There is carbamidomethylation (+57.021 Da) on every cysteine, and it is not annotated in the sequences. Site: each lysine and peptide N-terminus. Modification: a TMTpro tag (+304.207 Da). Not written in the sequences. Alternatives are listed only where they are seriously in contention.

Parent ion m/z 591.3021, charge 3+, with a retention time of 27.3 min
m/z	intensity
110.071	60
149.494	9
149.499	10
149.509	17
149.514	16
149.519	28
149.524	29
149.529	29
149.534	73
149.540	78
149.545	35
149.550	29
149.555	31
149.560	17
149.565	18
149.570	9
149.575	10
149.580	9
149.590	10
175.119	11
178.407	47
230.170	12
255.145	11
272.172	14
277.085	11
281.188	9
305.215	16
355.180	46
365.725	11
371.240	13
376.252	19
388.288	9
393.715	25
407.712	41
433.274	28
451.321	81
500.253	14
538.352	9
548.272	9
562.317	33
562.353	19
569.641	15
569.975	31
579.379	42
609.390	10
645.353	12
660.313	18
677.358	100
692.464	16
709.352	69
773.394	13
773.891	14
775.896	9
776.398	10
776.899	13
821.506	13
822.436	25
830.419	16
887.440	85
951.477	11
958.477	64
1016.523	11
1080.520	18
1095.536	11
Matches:
1. AWDHAGGLCEVPR - near certain, 99%
PTMs: only the fixed ones | Molecular formula: C71[13C]7H119N21[15N]2O22S | Precursor error: +2.7 ppm | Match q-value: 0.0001 | Precursor neutral mass: 1770.884 Da | Stretches of unproven order: W2-D3, C9-E10
Assigned peaks: y1 +R (175.119) | y2 +P (272.172) | y3 +V (371.240) | y5 +CE (660.313) | y6 +L (773.394) | y7 +G (830.419) | y8 +G (887.440) | y9 +A (958.477) | y10 +H (1095.536) | y10++ (548.272) | b1 +A (376.252) | b3 +WD (677.358) | b4++ +H (407.712) | b7++ +AGG (500.253) | y2-NH3 (255.145) | immonium H (110.071) | tag ion (305.215)

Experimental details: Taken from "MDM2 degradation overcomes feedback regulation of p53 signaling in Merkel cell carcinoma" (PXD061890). The sample was prepared from Homo sapiens. The digestion used trypsin. Instrument used: Orbitrap Fusion Lumos. Fragmentation used: HCD.